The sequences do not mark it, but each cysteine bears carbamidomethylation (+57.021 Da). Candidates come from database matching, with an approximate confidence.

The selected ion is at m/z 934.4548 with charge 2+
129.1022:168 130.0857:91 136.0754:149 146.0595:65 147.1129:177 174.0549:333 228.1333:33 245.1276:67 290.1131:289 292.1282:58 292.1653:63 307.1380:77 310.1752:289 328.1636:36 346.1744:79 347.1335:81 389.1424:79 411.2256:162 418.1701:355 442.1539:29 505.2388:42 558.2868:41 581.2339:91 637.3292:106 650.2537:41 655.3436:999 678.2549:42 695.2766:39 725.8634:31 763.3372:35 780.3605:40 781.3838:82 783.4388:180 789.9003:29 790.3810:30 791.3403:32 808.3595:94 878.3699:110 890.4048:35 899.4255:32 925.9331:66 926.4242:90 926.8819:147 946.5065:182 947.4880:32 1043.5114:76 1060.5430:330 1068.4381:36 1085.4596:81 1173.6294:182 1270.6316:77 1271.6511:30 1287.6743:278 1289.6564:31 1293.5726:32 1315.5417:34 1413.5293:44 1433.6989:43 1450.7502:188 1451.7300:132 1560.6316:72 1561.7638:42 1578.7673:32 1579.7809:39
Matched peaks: y(1)-H2O 129.1022, y(1)-NH3 130.0857, immonium Y 136.0754, y(1) 147.1129, int. NL 228.1333, int. PF 245.1276, b(2) 290.1131, int. QY 292.1282, y(2)-H2O 292.1653, y(2) 310.1752, int. PFT-H2O 328.1636, int. PFT 346.1744, int. W[Dioxidation]Q 347.1335, y(3) 411.2256, b(3) 418.1701, int. YNLN 505.2388, y(4) 558.2868, b(4) 581.2339, y(5)-H2O 637.3292, y(5) 655.3436, b(5)-NH3 678.2549, b(5) 695.2766, y(11)^2 725.8634, a(6) 780.3605, y(12)-NH3^2 781.3838, y(6) 783.4388, y(12)^2 789.9003, b(6)-NH3 791.3403, b(6) 808.3595, precursor-NH3^2 925.9331, y(7) 946.5065, y(8)-NH3 1043.5114, y(8) 1060.5430, b(8)-NH3 1068.4381, b(8) 1085.4596, y(9) 1173.6294, y(10)-NH3 1270.6316, y(10) 1287.6743, b(10)-NH3 1293.5726, y(11)-NH3 1433.6989, y(11) 1450.7502, y(12)-NH3 1561.7638
Call: AW[Dioxidation]QYNLNYKPFTYK (90%)
Modifications: dioxidation on W2 | Molecular formula: C90H122N20O24 | Precursor error: +0.5 ppm | Explained intensity: 78% | Cleavages seen: 12 of 13 | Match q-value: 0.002

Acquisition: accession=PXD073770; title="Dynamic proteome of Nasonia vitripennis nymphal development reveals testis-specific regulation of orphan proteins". Sampled organism(s): Nasonia vitripennis. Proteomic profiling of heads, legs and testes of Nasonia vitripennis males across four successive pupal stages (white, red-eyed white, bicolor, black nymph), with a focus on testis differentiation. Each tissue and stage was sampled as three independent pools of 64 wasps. Protease: trypsin. The peptides were measured on Q Exactive HF.